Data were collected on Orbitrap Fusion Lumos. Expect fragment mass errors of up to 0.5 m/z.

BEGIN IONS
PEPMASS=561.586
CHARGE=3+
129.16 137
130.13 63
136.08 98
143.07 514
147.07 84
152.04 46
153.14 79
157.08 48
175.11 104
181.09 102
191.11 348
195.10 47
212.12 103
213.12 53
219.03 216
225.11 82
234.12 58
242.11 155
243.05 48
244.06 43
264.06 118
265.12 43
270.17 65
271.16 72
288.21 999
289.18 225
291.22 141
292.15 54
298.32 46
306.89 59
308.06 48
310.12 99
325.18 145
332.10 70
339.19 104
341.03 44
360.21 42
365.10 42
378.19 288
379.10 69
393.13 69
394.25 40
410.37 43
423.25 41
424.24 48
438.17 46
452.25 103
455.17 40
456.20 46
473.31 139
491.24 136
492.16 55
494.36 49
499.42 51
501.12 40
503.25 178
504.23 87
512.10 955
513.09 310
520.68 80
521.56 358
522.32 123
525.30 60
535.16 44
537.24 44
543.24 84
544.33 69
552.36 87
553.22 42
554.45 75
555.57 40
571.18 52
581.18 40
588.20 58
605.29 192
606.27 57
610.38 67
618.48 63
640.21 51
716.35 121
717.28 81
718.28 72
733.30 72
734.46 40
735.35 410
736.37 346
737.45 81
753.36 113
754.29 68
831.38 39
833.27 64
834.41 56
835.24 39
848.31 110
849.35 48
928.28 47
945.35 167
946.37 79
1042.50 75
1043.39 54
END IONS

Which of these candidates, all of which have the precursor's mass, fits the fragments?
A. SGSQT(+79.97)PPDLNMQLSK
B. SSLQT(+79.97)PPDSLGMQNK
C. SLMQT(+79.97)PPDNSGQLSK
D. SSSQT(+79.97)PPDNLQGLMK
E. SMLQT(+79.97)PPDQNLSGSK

The answer is E.

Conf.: highly likely
Assigned peaks: 147.07 is y(1), 191.11 is a(2), 219.03 is b(2), 234.12 is y(2), 291.22 is y(3), 332.10 is b(3), 378.19 is y(4), 379.10 is y(4) isotope, 473.31 is y(9) 2+, 491.24 is y(5), 492.16 is y(5) isotope, 521.56 is y(10) 2+, 543.24 is b(5)-H3PO4, 605.29 is y(6), 606.27 is y(6) isotope, 640.21 is b(6)-H3PO4, 716.35 is y(7)-NH3 or b(13)-H2O 2+, 733.30 is y(7), 734.46 is y(7) isotope, 848.31 is y(8), 849.35 is y(8) isotope, 945.35 is y(9), 946.37 is y(9) isotope, 1042.50 is y(10), 1043.39 is y(10) isotope